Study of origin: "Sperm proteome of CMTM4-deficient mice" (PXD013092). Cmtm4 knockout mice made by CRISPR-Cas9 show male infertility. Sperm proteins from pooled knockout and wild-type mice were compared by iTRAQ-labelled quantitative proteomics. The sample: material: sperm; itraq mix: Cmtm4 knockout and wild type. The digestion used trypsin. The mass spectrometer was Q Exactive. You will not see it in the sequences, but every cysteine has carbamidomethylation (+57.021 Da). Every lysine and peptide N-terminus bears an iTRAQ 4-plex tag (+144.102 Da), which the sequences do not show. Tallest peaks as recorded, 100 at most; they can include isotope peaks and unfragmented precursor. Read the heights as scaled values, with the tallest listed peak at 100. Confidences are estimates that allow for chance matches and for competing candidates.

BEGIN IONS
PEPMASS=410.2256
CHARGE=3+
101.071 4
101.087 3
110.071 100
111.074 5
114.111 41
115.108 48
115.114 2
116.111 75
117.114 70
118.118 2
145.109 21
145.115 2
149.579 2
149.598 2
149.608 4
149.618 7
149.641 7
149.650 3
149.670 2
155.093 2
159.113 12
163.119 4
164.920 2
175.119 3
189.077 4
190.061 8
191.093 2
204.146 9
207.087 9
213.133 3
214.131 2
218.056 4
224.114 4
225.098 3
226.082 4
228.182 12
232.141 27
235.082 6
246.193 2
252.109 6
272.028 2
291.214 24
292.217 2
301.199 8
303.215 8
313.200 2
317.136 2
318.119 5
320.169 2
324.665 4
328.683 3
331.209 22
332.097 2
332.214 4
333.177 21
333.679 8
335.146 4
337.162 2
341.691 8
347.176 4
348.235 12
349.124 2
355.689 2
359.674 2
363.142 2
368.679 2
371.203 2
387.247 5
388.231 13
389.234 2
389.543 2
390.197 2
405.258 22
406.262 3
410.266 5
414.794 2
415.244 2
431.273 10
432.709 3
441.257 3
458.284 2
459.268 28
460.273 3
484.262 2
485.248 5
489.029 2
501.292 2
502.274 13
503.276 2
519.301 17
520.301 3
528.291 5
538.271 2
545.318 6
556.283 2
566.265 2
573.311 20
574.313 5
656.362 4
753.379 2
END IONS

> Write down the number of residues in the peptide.
A total of 8 residues.

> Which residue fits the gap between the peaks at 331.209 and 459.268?
The gap equals 128.059 and corresponds to glutamine (Q), which has a residue mass of 128.059.

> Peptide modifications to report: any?
None.

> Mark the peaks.
y1+ +K 291.214; y2+ +N 405.258; y3+ +N 519.301; y4+ +H 656.362; y4++ 328.683; b1+ +S 232.141; b2+ +V 331.209; b3+ +Q 459.268; b4+ +N 573.311; b5++ +H 355.689; y2-H2O+ 387.247; y2-NH3+ 388.231; y3-H2O+ 501.292; y3-NH3+ 502.274; y4-NH3++ 320.169; y5-NH3+ 753.379; b2-H2O+ 313.200; b3-H2O+ 441.257; b4-NH3+ 556.283; b5-NH3++ 347.176; a1+ 204.146; a2+ 303.215; a3+ 431.273; a4+ 545.318; NH-CO internal 224.114; NH internal 252.109; immonium Q 101.071; immonium H 110.071; tag ion 145.109; tag reporter 114.111; tag reporter 115.108; tag reporter 115.114; tag reporter 116.111; tag reporter 117.114; immonium H isotope 111.074; tag reporter isotope 118.118; y1+ isotope 292.217; b2+ isotope 332.214; y2-NH3+ isotope 389.234; y2+ isotope 406.262; b3+ isotope 460.273; y3-NH3+ isotope 503.276; y3+ isotope 520.301; b4+ isotope 574.313

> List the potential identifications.
SVQNHNNK
Estimated confidence: confident

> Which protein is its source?
Clathrin heavy chain 1 (Cltc, Q68FD5), residues 1454 to 1461; the same sequence is also encoded elsewhere (other genes: 1).

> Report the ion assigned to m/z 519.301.
At m/z 519.301 the ion is y3+, which denotes the last 3 residues (NNK), charge 1+.

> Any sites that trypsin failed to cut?
No missed cleavages.

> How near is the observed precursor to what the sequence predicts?
m/z calculated: 410.2261. Resulting error: -1.1 ppm.